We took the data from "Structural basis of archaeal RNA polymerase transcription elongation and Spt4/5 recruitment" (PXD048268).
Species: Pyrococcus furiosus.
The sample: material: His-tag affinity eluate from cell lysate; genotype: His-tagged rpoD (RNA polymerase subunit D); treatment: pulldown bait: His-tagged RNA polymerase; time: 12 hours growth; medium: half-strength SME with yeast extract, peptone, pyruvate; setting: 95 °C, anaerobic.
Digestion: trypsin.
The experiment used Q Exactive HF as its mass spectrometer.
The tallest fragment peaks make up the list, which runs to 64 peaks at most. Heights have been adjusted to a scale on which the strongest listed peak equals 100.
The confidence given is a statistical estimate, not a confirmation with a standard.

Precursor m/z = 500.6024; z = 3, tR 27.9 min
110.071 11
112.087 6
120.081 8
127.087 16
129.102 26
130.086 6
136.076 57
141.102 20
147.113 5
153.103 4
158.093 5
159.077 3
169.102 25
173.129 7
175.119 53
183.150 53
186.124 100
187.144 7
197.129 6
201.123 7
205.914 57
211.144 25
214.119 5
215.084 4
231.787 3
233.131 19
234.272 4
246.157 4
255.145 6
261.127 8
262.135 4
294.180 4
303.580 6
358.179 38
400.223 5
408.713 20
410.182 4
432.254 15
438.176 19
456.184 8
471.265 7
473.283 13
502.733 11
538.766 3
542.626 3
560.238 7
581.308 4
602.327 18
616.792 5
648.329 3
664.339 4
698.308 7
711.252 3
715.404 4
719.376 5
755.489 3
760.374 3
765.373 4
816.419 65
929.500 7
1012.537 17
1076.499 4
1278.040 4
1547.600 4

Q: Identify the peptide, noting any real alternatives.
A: NVPIM(+15.99)LPATDKER
Estimated confidence: confident
Other contenders: none found

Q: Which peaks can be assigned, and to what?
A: 186.12 (a_2); 816.42 (y_7); 175.12 (y_1); 358.18 (internal PIM(+15.99)); 408.71 (y_7 2+); 1012.54 (y_9-CH4SO); 432.25 (y_3); 929.50 (y_8); 471.27 (internal PIM(+15.99)L); 112.09 (imm(R-NH3)); 158.09 (y_1-NH3); 719.38 (y_6); 214.12 (b_2); 648.33 (y_5); 538.77 (y_9 2+)

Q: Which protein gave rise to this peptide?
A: Beta-glucosidase (PF0442, E7FI48), residues 208 to 220.

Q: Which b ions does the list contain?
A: b2.